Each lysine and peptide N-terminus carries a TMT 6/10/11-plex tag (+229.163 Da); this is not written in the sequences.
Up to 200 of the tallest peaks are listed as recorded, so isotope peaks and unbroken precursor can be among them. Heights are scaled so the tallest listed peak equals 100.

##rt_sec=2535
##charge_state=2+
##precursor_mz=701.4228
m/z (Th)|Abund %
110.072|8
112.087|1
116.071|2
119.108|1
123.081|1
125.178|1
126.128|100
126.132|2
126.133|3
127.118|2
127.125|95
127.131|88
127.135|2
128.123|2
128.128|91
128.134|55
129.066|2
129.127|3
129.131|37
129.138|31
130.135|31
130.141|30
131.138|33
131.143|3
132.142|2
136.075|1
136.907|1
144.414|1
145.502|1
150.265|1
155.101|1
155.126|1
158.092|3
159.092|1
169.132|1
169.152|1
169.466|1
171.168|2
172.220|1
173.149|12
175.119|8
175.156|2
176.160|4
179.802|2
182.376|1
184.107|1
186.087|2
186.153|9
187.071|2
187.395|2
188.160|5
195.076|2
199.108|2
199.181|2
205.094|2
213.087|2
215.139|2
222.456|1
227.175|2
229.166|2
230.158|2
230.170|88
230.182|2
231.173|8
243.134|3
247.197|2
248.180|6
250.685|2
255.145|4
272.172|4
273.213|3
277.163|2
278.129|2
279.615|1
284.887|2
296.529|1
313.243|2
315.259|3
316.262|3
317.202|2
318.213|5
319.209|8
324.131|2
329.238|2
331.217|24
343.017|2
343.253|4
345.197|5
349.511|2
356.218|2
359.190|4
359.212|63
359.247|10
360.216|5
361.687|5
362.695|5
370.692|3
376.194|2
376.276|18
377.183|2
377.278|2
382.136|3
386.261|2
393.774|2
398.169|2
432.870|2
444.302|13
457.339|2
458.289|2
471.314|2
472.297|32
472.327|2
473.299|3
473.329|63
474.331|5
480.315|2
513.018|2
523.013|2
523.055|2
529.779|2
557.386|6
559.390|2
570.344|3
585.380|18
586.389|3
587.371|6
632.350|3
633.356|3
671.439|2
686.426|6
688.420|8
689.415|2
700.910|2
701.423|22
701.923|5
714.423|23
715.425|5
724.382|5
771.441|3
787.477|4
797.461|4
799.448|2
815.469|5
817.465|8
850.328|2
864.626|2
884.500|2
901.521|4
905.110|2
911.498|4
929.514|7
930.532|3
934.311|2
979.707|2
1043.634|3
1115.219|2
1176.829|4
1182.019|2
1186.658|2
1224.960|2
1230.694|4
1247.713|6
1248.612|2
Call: EIIETNPK
Estimated probability: 0.99
Modifications: only the fixed ones | Molecular formula: C57[13C]8H110N12[15N]2O19 | Precursor mass error: +2.1 ppm | Bonds covered: 7 of 7 | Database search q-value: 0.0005 | From protein: Coatomer subunit beta (KIW84_076892, A0A9D4VXQ5) | Observed mass: 1400.831 Da | Order taken from the database: none
Fragment assignments: 126.13 -> tag reporter | 126.13 -> tag reporter | 126.13 -> tag reporter | 127.13 -> tag reporter | 127.13 -> tag reporter | 127.14 -> tag reporter | 128.12 -> tag reporter | 128.13 -> tag reporter | 128.13 -> tag reporter | 129.13 -> tag reporter | 129.13 -> tag reporter | 129.14 -> tag reporter | 130.14 -> tag reporter | 130.14 -> tag reporter | 131.14 -> tag reporter | 131.14 -> tag reporter | 132.14 -> tag reporter isotope | 199.18 -> internal II-CO | 215.14 -> internal IE-CO | 227.18 -> internal II | 230.17 -> cleaved tag | 231.17 -> cleaved tag isotope | 243.13 -> internal IE | 331.22 -> a1+ | 356.22 -> internal IIE | 359.21 -> b1+ | 359.25 -> y1-NH3+ | 360.22 -> b1+ isotope | 376.28 -> y1+ | 377.28 -> y1+ isotope | 444.30 -> a2+ | 472.30 -> b2+ | 473.30 -> b2+ isotope | 473.33 -> y2+ | 474.33 -> y2+ isotope | 557.39 -> a3+ | 570.34 -> y3-NH3+ | 585.38 -> b3+ | 587.37 -> y3+ | 686.43 -> a4+ | 688.42 -> y4+ | 701.42 -> prec++ | 701.92 -> prec++ isotope | 714.42 -> b4+ | 715.43 -> b4+ isotope | 787.48 -> a5+ | 797.46 -> b5-H2O+ | 799.45 -> y5-H2O+ | 815.47 -> b5+ | 817.47 -> y5+ | 901.52 -> a6+ | 911.50 -> b6-H2O+ | 929.51 -> b6+ | 1043.63 -> y7+

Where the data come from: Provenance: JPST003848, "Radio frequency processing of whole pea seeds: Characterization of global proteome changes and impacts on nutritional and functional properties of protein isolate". Taxonomy: Lathyrus oleraceus subsp. oleraceus. Cleaved with trypsin. Fragmentation by HCD; spectra measured on Q Exactive.